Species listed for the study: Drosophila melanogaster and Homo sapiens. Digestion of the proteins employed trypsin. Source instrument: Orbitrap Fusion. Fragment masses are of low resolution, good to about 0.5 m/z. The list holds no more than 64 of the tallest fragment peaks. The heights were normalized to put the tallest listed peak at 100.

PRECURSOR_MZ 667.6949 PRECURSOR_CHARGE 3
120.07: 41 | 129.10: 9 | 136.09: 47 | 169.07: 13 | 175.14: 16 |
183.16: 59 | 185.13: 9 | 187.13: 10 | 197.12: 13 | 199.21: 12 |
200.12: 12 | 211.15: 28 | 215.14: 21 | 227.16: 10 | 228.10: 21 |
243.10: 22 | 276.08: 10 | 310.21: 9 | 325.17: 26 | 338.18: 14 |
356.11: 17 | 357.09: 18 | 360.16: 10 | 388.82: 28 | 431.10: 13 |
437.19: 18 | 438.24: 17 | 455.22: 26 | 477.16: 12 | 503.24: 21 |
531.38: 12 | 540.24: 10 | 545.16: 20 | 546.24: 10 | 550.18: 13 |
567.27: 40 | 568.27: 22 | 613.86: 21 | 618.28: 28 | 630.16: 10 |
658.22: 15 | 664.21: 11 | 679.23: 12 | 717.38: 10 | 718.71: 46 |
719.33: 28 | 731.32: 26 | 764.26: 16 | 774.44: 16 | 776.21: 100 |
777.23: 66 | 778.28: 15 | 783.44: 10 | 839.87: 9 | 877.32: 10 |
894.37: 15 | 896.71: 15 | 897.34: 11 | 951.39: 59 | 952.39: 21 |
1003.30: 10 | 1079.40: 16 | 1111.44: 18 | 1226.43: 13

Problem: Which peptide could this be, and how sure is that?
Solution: ELIVIPVYANLPSDMQAK - 0.99

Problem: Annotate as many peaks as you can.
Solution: 477.16: y4; 679.23: y6; 776.21: y7; 388.82: y7^2; 1003.30: y9; 717.38: y13^2; 243.10: b2; 356.11: b3; 455.22: b4; 764.26: b7; 129.10: y1-H2O; 338.18: b3-H2O; 437.19: b4-H2O; 215.14: a2; 136.09: imm(Y)

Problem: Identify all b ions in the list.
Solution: b2, b3, b4 and b7.

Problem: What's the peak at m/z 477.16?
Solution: You are looking at y4 at m/z 477.16, which corresponds to the last 4 residues (MQAK), charge 1+.

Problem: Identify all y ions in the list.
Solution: y4, y6, y7, y9 and y13.

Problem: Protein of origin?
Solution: RNA helicase (l(2)37Cb, Q9VIZ3, Drosophila melanogaster), residues 494 to 511.